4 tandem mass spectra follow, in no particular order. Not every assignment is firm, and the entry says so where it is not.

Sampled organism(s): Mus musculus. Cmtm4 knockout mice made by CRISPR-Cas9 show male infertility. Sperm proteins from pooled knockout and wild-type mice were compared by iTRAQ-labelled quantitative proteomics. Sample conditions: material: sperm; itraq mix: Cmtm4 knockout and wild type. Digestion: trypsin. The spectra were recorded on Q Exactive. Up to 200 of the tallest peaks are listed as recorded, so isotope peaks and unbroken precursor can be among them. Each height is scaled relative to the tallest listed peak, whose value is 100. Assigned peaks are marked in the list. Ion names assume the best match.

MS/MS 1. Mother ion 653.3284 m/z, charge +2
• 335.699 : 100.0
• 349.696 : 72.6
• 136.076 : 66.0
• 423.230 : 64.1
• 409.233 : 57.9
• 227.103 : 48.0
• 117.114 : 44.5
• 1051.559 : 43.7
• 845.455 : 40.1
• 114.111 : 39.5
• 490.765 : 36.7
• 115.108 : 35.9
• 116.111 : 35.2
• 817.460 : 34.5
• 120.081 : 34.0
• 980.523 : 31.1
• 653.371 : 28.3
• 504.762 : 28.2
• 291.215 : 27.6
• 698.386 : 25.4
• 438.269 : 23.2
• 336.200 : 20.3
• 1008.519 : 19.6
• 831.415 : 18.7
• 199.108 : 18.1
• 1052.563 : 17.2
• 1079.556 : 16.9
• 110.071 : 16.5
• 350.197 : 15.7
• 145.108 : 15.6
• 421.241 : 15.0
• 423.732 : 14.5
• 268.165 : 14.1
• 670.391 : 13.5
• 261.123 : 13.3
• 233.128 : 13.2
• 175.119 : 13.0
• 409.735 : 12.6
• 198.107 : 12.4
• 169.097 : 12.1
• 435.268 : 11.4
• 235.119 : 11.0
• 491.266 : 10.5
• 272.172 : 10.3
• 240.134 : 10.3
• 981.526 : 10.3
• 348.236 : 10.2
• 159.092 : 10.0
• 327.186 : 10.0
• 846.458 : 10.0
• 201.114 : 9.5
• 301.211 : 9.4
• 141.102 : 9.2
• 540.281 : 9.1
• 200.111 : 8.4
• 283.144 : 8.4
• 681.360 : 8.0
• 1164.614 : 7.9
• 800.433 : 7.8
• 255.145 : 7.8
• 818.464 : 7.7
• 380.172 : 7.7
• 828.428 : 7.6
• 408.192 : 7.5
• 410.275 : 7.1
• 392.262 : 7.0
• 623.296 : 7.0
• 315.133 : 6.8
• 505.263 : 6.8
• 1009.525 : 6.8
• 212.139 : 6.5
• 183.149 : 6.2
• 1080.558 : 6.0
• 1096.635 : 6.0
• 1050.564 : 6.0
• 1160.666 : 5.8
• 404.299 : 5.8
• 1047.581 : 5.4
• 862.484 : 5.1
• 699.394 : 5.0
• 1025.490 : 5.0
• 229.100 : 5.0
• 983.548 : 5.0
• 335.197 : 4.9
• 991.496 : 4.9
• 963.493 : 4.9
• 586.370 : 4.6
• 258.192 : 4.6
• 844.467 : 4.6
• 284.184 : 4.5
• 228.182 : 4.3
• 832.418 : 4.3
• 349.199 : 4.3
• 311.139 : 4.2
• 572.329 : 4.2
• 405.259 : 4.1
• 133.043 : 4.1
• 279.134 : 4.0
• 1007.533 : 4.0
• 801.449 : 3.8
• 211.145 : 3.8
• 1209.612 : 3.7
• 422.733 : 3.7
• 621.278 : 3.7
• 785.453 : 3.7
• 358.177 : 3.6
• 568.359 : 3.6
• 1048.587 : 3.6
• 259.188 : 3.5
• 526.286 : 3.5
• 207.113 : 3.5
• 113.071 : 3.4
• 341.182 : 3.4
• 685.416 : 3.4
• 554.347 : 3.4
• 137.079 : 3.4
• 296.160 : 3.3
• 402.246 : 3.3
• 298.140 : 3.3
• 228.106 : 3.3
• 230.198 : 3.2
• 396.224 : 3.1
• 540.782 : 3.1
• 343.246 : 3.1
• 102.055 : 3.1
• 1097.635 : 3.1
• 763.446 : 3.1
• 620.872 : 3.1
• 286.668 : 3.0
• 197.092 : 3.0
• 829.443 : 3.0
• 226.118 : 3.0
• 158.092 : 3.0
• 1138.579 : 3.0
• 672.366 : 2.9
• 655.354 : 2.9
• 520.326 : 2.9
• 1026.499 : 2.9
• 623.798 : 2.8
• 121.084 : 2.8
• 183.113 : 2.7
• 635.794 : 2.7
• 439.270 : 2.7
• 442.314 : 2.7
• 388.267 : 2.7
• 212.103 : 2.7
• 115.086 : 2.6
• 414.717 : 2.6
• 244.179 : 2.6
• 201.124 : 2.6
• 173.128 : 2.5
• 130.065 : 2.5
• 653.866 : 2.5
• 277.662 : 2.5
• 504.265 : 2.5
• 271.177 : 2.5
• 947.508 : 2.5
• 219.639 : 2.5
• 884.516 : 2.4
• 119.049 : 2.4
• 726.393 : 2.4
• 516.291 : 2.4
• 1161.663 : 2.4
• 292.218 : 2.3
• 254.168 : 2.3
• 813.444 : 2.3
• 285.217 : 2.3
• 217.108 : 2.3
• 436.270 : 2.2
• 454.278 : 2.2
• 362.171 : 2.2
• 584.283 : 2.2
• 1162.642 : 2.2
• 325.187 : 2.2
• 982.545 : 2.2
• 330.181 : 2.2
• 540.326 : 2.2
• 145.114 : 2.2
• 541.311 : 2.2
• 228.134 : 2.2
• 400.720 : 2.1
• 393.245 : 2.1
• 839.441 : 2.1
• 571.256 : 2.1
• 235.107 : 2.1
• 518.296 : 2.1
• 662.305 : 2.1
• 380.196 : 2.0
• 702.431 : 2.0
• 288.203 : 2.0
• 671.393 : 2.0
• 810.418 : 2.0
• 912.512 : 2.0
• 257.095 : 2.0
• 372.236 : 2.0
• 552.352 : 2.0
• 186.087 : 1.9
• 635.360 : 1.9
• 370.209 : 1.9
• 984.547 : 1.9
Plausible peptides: no peptide assigned

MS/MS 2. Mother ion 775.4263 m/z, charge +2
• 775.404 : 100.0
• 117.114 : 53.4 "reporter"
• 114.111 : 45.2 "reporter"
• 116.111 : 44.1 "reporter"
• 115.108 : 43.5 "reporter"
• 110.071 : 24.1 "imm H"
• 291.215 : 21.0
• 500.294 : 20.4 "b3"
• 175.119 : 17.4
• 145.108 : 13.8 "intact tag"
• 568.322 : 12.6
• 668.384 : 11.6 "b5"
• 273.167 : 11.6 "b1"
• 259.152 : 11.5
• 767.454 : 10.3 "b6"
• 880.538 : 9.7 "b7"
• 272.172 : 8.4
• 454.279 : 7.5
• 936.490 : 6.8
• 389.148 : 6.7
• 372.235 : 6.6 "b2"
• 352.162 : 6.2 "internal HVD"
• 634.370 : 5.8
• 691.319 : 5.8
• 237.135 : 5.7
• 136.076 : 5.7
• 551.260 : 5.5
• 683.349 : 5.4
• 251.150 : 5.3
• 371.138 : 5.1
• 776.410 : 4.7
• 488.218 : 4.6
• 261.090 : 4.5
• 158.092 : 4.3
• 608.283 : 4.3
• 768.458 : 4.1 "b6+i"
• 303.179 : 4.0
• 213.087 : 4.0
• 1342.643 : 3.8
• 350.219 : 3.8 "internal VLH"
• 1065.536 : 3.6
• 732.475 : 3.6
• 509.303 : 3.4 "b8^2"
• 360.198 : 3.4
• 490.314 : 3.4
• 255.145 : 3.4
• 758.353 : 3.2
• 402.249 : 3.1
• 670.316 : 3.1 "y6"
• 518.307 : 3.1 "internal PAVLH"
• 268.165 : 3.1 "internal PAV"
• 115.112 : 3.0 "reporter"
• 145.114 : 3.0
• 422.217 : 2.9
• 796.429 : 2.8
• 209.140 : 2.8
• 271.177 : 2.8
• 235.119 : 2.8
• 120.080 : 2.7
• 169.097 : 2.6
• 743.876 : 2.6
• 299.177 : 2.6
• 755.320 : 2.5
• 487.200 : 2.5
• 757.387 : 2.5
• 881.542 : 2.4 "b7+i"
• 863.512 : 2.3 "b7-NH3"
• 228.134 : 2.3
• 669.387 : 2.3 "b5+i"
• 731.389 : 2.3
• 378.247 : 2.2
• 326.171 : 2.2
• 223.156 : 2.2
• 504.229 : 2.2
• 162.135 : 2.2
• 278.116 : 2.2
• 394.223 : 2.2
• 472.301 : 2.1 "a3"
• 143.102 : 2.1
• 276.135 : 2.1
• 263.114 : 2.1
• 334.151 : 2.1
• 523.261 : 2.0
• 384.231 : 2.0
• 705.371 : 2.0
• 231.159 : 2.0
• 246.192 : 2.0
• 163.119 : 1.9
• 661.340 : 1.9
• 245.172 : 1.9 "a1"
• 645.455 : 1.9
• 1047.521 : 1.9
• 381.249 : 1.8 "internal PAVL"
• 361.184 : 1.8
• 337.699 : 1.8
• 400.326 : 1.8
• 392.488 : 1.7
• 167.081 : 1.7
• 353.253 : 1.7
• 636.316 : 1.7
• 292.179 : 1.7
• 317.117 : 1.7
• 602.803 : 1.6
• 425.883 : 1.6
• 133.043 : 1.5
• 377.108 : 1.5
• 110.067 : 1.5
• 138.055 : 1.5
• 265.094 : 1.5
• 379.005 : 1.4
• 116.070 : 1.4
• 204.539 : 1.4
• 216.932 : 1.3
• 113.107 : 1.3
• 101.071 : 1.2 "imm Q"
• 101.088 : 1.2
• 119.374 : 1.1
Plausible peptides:
  [iTRAQ4plex]-QVQPAVLHVDQTA, 70%

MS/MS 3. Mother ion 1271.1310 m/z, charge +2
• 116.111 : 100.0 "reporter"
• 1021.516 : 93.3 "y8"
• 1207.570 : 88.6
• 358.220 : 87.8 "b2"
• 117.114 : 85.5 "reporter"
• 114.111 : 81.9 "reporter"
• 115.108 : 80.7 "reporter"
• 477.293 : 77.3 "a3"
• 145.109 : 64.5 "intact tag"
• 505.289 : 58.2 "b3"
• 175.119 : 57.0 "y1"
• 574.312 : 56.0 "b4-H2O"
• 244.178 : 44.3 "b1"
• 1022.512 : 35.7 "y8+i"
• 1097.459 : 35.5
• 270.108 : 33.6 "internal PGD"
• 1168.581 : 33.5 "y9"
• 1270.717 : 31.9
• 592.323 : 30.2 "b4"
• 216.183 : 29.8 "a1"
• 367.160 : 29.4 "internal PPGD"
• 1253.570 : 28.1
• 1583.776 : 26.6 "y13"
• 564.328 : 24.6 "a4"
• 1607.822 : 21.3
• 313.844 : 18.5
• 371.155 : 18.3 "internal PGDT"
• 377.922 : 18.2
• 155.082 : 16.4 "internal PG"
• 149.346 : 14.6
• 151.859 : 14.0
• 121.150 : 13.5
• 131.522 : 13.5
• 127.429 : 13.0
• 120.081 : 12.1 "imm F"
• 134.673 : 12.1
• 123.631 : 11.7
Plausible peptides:
  [iTRAQ4plex]-VNFSPPGDTSNLFPGTWYLER, 90%

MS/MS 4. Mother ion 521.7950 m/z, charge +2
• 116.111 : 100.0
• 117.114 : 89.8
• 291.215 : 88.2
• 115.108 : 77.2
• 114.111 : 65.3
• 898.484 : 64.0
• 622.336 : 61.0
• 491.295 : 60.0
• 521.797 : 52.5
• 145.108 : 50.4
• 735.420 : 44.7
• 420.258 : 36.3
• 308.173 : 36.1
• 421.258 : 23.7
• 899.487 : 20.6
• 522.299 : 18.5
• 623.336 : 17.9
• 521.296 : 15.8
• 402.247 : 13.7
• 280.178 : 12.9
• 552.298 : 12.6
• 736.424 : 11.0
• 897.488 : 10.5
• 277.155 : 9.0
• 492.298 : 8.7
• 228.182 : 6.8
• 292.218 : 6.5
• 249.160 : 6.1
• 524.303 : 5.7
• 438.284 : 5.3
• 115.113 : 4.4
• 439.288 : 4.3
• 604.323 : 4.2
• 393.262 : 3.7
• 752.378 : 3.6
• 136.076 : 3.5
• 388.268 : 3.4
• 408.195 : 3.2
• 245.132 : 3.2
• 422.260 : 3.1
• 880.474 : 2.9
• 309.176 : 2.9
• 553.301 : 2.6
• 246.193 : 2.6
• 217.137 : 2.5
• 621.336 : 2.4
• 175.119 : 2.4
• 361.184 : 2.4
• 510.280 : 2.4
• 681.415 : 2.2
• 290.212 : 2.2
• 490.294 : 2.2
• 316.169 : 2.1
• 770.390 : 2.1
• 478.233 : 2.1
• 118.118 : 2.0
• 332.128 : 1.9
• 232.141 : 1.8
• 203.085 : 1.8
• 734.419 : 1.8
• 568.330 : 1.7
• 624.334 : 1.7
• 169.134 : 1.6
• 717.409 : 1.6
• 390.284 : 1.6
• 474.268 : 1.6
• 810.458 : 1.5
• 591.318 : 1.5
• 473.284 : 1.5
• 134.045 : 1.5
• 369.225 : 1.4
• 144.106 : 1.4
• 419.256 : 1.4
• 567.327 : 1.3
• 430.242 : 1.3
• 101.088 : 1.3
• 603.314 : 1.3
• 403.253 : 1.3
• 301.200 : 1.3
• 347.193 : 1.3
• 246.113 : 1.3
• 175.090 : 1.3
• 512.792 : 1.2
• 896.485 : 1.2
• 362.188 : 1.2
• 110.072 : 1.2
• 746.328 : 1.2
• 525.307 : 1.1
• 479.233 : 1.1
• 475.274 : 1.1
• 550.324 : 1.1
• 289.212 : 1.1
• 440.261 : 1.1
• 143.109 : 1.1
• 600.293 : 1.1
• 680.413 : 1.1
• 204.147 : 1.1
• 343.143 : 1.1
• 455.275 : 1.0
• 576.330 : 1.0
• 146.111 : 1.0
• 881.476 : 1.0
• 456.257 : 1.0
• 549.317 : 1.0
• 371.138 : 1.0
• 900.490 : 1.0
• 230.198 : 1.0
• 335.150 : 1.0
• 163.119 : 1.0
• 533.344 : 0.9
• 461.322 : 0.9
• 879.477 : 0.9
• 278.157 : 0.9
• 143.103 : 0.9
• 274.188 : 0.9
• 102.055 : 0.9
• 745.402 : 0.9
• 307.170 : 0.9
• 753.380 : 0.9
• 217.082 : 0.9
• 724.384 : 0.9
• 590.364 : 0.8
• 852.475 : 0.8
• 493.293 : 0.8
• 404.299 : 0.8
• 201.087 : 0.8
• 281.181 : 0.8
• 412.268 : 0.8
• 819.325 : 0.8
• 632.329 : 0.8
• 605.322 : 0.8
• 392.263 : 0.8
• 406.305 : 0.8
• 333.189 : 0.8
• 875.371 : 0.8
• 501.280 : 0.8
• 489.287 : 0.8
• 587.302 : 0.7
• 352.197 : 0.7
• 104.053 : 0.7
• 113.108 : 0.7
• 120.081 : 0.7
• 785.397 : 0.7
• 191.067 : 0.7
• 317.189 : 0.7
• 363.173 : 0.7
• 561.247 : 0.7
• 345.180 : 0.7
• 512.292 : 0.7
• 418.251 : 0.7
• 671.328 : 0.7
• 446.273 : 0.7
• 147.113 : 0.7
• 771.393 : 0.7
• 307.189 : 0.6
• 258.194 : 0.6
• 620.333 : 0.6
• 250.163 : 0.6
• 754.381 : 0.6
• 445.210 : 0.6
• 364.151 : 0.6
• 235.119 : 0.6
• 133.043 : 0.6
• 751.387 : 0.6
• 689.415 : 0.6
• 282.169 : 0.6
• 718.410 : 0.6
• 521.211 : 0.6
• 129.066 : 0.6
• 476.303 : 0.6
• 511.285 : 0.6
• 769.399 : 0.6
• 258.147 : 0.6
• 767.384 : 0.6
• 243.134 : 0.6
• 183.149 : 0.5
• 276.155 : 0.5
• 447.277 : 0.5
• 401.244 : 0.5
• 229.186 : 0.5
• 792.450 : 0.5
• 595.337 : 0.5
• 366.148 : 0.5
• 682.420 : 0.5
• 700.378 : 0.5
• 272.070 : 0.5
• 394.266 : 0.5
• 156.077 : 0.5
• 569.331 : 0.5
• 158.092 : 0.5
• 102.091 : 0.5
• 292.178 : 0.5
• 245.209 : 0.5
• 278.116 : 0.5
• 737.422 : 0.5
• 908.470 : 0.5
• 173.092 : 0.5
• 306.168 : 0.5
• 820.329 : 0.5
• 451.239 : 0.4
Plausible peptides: no confident match